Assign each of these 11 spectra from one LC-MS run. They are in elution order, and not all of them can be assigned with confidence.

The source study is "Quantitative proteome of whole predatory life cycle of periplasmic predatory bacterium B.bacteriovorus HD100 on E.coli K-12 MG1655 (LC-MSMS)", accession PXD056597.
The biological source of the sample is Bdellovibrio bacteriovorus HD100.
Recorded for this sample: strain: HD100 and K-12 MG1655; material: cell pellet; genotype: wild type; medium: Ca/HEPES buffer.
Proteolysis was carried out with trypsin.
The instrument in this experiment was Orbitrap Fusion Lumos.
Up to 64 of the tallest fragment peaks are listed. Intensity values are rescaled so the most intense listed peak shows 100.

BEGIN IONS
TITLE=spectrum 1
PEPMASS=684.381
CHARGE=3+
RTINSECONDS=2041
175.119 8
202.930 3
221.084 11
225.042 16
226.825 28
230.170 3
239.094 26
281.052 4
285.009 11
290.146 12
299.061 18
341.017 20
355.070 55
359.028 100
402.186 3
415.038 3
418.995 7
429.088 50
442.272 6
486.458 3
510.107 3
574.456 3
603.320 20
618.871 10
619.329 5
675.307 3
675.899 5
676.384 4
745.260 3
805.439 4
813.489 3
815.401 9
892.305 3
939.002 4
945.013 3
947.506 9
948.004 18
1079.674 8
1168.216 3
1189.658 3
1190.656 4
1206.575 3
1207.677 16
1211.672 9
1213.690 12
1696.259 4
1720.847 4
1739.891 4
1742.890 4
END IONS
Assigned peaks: y1 175.119, y6 603.320, y8 815.401, y12^2 805.439, b1 442.272, b5^2 618.871, b12^2 939.002
Best match: (tmtpro)-HAYQK(tmtpro)PDGSVGQR
Probability correct: 90%
Other possibilities: -
Calculated monoisotopic mass: 2050.1205 Da; Intensity explained: 11%; Source protein: Putative 2-nitropropane dioxygenase (Bd1705, Q6MMD1)

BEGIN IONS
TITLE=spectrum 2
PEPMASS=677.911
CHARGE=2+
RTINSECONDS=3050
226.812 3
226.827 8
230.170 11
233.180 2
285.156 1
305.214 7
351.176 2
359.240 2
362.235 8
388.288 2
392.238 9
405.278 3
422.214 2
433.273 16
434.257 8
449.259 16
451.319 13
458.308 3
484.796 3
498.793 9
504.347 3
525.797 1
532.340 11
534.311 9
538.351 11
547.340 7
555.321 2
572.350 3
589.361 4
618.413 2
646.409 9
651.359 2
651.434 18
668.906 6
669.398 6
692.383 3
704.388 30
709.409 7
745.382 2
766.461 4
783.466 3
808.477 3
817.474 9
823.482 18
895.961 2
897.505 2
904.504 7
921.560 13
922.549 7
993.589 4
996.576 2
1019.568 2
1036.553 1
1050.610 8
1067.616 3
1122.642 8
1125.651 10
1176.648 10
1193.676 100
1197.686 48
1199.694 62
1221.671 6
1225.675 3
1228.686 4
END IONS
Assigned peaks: y1 451.319, y2 538.351, y3 651.434, y4 766.461, y5 823.482, y6 922.549, y7 993.589, b1 362.235, b2 433.273, b3 532.340, b4 589.361, b5 704.388, b6 817.474, b7 904.504, a2 405.278, a3 504.347, prec-H2O^2 668.906, prec-NH3^2 669.398, tag ion 305.214
Best match: (tmtpro)-GAVGDLSK(tmtpro)
Probability correct: 99%
Other possibilities: -
Calculated monoisotopic mass: 1353.8113 Da; Intensity explained: 31%; Source protein: Cis/trans isomerase (cti, Q6MMH8)

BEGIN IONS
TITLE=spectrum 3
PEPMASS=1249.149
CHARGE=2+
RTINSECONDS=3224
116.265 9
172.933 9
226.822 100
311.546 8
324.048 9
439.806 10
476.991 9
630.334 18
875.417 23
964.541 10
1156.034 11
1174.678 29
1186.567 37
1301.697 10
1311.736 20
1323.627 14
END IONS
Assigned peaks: y8 964.541, y10 1174.678, y11 1311.736, b3 630.334, b5 875.417, b8 1186.567, b9 1323.627
Best match: (tmtpro)-GMHMNPVDHPLGGGEGVGK(tmtpro)
Probability correct: 90%
Other possibilities: -
Calculated monoisotopic mass: 2496.2863 Da; Intensity explained: 46%; Source protein: Large ribosomal subunit protein uL2 (rplB, Q6MJ17)

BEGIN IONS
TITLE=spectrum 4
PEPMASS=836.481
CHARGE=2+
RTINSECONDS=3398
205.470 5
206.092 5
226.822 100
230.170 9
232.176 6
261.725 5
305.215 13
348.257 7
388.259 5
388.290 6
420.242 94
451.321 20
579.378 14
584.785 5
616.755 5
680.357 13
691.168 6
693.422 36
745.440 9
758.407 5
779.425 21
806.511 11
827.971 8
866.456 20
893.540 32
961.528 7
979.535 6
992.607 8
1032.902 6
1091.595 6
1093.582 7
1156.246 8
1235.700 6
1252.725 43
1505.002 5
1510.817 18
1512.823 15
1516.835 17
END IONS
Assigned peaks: y1 451.321, y2 579.378, y3 693.422, y4 806.511, y5 893.540, y6 992.607, y8 1252.725, b1 420.242, b3 680.357, b4 779.425, b5 866.456, b6 979.535, b7 1093.582, y8-NH3 1235.700, b6-H2O 961.528, prec-NH3^2 827.971, tag ion 305.215
Best match: (tmtpro)-DPYVSINQK(tmtpro)
Probability correct: 99%
Other possibilities: -
Calculated monoisotopic mass: 1670.9489 Da; Intensity explained: 59%; Source protein: PLD phosphodiesterase domain-containing protein (Bd1257, Q6MNJ6)

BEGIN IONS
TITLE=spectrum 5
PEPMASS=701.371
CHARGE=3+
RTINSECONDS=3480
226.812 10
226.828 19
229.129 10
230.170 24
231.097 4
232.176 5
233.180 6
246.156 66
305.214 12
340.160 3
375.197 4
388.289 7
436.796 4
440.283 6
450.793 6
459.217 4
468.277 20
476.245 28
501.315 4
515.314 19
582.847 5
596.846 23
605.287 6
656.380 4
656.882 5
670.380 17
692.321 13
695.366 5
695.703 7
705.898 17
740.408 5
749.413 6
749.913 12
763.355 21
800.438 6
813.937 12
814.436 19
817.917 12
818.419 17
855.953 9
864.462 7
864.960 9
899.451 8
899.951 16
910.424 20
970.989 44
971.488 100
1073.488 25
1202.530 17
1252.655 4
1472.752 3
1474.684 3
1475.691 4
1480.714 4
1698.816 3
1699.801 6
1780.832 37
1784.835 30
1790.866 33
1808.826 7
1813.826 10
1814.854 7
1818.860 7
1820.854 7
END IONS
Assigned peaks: y2 246.156, y3 375.197, y4 476.245, y5 605.287, y6 692.321, y7 763.355, y8 910.424, y9 1073.488, y10 1202.530, y11^2 817.917, b1 468.277, b2^2 450.793, b3^2 515.314, b4^2 596.846, b5^2 670.380, b6^2 705.898, b7^2 749.413, b8^2 813.937, b9^2 864.462, y2-NH3 229.129, y4-NH3 459.217, b7-H2O^2 740.408, b9-NH3^2 855.953, a1 440.283, prec-H2O^3 695.366, prec-NH3^3 695.703, ET internal 231.097, tag ion 305.214, b8^2 iso1 814.436, y11^2 iso1 818.419, b9^2 iso1 864.960
Best match: (tmtpro)-YK(tmtpro)EYFASETEAR
Probability correct: 99%
Other possibilities: -
Calculated monoisotopic mass: 2101.0977 Da; Intensity explained: 50%; Source protein: NADP-dependent malic enzyme (B9G79_09885, A0A1Z3N8R4)

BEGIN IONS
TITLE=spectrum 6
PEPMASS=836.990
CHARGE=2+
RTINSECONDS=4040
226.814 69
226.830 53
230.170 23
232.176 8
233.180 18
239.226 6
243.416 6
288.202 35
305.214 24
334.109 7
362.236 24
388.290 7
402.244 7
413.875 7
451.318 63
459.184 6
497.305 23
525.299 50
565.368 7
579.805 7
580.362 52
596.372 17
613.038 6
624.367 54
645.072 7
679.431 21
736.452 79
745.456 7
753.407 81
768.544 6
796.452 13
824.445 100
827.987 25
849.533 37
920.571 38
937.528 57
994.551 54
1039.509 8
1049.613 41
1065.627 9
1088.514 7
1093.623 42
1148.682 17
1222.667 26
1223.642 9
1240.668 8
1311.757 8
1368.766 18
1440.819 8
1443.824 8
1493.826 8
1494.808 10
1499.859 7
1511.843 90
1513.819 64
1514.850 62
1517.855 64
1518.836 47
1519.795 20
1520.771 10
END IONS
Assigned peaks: y1 451.318, y2 580.362, y3 679.431, y4 736.452, y5 849.533, y6 920.571, y7 1049.613, y8 1148.682, y9 1311.757, b1 362.236, b2 525.299, b3 624.367, b4 753.407, b5 824.445, b6 937.528, b7 994.551, b8 1093.623, b9 1222.667, a2 497.305, a3 596.372, a5 796.452, a8 1065.627, prec-H2O^2 827.987, tag ion 305.214
Best match: (tmtpro)-GYVEALGVEK(tmtpro)
Probability correct: 99%
Other possibilities: -
Calculated monoisotopic mass: 1671.9693 Da; Intensity explained: 56%; Source protein: Chemotaxis protein (cheW, Q6MQA0)

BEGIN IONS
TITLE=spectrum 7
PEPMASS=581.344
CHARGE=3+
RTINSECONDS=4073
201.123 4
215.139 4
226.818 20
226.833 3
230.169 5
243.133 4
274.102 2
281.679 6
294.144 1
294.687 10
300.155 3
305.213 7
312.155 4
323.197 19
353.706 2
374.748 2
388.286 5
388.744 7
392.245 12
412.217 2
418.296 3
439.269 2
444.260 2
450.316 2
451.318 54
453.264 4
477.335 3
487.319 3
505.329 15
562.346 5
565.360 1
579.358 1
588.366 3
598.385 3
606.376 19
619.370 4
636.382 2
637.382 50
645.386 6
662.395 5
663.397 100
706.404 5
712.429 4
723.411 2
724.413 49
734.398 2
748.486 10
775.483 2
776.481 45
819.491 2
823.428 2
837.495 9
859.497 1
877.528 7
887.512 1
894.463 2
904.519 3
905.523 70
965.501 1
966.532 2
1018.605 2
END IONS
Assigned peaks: y1 451.318, y3 637.382, y4 724.413, y5 837.495, y6 966.532, b1 392.245, b2 505.329, b3 606.376, b4 663.397, b5 776.481, b6 905.523, b7 1018.605, y2-H2O 562.346, y2-H2O^2 281.679, y3-H2O 619.370, y4-H2O 706.404, y4-H2O^2 353.706, y5-H2O 819.491, b2-H2O 487.319, b3-H2O 588.366, b4-H2O 645.386, b6-H2O 887.512, a2 477.335, a5 748.486, a6 877.528, LS internal 201.123, IT internal 215.139, LE internal 243.133, SGE internal 274.102, GLE internal 300.155, tag ion 305.213
Best match: (tmtpro)-SITGLELSGEK(tmtpro)
Probability correct: 95%
Other possibilities: -
Calculated monoisotopic mass: 1741.0119 Da; Intensity explained: 81%; Source protein: Uncharacterized protein (Bd1948, Q6MLQ9)

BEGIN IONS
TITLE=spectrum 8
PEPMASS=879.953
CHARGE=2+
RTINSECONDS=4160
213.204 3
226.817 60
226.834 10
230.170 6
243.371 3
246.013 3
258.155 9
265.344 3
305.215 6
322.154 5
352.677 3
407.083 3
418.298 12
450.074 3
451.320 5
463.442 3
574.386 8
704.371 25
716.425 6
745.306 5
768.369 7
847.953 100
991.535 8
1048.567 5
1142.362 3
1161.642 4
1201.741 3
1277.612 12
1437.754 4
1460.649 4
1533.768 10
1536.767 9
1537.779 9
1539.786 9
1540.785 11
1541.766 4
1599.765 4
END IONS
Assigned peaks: y2 322.154, y6 768.369, b1 418.298, b3 574.386, b7 991.535, b8 1048.567, b9 1161.642, b11 1437.754, y2-CH4SO 258.155, y6-CH4SO 704.371, y12-CH4SO 1277.612, prec-CH4SO^2 847.953, tag ion 305.215
Best match: (tmtpro)-LGVSNTDGLFEM(ox)R
Probability correct: 90%
Other possibilities: -
Calculated monoisotopic mass: 1757.8943 Da; Intensity explained: 53%; Source protein: Membrane protein insertase YidC (yidC, Q6MGL3)

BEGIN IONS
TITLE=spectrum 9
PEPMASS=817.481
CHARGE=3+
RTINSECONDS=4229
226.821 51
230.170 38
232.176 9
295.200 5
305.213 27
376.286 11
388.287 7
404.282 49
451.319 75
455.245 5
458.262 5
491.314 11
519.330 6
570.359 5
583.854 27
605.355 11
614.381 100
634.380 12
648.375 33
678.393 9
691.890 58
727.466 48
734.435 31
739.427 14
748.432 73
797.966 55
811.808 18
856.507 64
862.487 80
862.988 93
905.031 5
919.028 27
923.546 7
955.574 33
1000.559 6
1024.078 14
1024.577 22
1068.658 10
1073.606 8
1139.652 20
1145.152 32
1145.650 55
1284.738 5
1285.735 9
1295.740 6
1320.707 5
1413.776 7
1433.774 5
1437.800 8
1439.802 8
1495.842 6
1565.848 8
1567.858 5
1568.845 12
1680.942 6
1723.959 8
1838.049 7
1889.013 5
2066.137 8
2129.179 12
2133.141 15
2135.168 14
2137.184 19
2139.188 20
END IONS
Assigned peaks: y1 451.319, y2 614.381, y3 727.466, y4 856.507, y5 955.574, y6 1068.658, y8 1284.738, y9 1413.776, y10^2 923.546, y12^2 1024.078, b1 404.282, b2 491.314, b3 605.355, b4^2 519.330, b5^2 583.854, b6 1295.740, b6^2 648.375, b7^2 691.890, b8^2 748.432, b9^2 797.966, b10 1723.959, b10^2 862.487, b11^2 919.028, b12^2 1000.559, b8-H2O^2 739.427, a1 376.286, prec-NH3^3 811.808, SNK(tmtpro) internal 634.380, tag ion 305.213, b10^2 iso1 862.988, y12^2 iso1 1024.577
Best match: (tmtpro)-VSNK(tmtpro)EESLVEIYK(tmtpro)
Probability correct: 99%
Other possibilities: -
Calculated monoisotopic mass: 2449.4250 Da; Intensity explained: 69%; Source protein: DNA-directed RNA polymerase subunit beta (rpoB, Q6MJ09)

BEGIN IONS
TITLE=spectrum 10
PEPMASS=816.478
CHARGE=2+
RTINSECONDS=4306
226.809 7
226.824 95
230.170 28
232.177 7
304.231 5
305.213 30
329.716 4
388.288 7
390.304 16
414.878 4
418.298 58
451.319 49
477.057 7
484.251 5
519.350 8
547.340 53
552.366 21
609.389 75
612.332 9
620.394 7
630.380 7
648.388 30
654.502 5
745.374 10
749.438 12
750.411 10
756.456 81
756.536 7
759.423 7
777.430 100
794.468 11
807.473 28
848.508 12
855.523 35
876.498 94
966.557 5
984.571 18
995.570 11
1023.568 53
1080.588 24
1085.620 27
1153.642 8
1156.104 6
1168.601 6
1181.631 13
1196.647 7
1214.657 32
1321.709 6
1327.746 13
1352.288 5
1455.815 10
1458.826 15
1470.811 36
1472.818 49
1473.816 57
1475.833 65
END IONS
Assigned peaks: y1 451.319, y2 552.366, y3 609.389, y4 756.456, y5 855.523, y6 984.571, y7 1085.620, y8 1214.657, b1 418.298, b2 547.340, b3 648.388, b4 777.430, b5 876.498, b6 1023.568, b7 1080.588, b8 1181.631, y6-H2O 966.557, y8-H2O 1196.647, b3-H2O 630.380, b4-H2O 759.423, a1 390.304, a2 519.350, a3 620.394, a4 749.438, a5 848.508, a6 995.570, a8 1153.642, prec-H2O^2 807.473, tag ion 305.213
Best match: (tmtpro)-LETEVFGTK(tmtpro)
Probability correct: 99%
Other possibilities: -
Calculated monoisotopic mass: 1630.9427 Da; Intensity explained: 65%; Source protein: Putative disulphide-isomerase (Bd1341, Q6MNB8)

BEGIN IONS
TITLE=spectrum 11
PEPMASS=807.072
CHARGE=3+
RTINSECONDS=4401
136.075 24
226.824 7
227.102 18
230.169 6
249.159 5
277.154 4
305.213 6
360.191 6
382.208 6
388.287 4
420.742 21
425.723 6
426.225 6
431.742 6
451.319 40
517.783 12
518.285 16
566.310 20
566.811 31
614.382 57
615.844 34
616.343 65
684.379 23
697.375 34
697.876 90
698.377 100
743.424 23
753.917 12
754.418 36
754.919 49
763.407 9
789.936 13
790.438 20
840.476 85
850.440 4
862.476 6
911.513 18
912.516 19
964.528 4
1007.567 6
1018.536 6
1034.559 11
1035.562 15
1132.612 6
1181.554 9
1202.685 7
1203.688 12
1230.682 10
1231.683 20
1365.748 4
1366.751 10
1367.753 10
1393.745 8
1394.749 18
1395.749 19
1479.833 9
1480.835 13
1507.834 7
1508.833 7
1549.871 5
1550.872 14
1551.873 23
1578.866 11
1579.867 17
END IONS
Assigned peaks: y9 1181.554, b4 763.407, b5 862.476, immonium Y 136.075, tag ion 305.213
Best match: (tmtpro)-MAQQVYAAAPNFYEQEVR
Probability correct: 60%
Other possibilities: something unlisted (40%)
Probably co-isolated: (tmtpro)-MREEIAPVYLAPEYK(tmtpro)/3 at m/z 806.45, with y1 451.319, y2 614.382, y3 743.424, y4 840.476, b4 850.440, y5 911.513, b6 1034.559, b8 1230.682, b9 1393.745